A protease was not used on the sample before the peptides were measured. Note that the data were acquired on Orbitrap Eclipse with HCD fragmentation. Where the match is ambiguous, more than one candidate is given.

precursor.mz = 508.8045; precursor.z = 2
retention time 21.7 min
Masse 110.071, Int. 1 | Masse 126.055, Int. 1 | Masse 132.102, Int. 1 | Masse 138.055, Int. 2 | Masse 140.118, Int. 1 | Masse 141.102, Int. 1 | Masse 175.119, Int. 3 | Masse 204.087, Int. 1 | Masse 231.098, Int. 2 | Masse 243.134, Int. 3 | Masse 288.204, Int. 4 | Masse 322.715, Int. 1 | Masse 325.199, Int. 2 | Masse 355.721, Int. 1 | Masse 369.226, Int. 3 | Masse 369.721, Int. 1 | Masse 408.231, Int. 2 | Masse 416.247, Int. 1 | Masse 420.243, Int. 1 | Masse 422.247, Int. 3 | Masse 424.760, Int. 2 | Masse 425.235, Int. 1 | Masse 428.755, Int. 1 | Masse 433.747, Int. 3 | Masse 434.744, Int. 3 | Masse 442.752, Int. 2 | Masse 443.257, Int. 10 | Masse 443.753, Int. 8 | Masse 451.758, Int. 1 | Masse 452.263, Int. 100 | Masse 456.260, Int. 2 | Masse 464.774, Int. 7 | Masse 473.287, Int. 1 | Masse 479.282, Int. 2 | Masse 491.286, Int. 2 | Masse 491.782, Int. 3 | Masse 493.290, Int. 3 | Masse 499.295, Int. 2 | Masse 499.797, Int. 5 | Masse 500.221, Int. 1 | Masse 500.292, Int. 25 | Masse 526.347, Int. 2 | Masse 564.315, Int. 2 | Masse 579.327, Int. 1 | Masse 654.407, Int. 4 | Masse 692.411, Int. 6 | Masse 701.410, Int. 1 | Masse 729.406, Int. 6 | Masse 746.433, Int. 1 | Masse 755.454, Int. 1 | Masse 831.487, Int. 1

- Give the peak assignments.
  132.102 = y1, 288.204 = y2, 564.315 = y4, 692.411 = y5, 424.760 = y6++, 473.287 = y7++, 325.199 = b3, 729.406 = b6, 443.257 = b7++, 831.487 = y6-NH3, 416.247 = y6-NH3++, 464.774 = y7-NH3++, 434.744 = b7-NH3++, 141.102 = a2, 701.410 = a6, 499.797 = parent-H2O++, 500.292 = parent-NH3++

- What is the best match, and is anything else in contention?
  APRKFERL
Confidence: 99%
Other possibilities: nothing close

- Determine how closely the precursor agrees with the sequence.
  Calculated m/z: 508.8036; error: +1.7 ppm.

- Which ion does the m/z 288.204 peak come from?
  The ion observed at m/z 288.204 is y2. It represents the last 2 residues (RL), charge 1+.

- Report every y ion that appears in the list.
  y1, y2, y4, y5, y6 and y7.

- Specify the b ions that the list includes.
  b3, b6 and b7.